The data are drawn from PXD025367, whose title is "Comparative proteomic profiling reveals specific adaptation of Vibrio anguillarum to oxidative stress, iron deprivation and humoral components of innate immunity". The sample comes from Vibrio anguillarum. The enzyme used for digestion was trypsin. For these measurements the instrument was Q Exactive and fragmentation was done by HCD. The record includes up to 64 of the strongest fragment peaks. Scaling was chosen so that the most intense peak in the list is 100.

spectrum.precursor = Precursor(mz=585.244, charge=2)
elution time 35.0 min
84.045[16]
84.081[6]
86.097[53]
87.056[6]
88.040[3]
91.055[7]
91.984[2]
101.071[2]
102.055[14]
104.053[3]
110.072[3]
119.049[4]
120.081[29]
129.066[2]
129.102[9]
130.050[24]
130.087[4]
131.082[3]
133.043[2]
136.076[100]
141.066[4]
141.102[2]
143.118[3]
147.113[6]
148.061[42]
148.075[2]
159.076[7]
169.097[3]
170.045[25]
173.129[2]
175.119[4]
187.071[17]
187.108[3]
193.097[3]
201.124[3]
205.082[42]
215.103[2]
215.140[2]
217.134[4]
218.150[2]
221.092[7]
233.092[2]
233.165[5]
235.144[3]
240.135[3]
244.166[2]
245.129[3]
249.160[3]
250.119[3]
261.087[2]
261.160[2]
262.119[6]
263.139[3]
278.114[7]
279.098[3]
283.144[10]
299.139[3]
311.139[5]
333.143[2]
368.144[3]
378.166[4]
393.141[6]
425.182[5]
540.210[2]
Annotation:
mz,ion
148.061,y1 +E
205.082,y2 +G
368.144,y3 +Y
311.139,b2 +YF
425.182,b3 +N
130.050,y1-H2O
187.071,y2-H2O
283.144,a2
187.108,DV-CO internal
193.097,YG-CO internal
215.103,DV internal
221.092,YG internal
235.144,VY-CO internal
250.119,NY-CO internal
262.119,FN internal
263.139,VY internal
278.114,NY internal
279.098,YD internal
378.166,YDV internal
393.141,NYD internal
540.210,FNYD internal
84.045,imm(E-H2O)
87.056,imm(N)
88.040,imm(D)
102.055,imm(E)
120.081,imm(F)
136.076,imm(Y)
Hits:
- YFNYDVYGE: 0.98
Modifications: none | Matched intensity: 65% | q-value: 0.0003 | Stretches of unproven order: Y1-F2, Y4-V6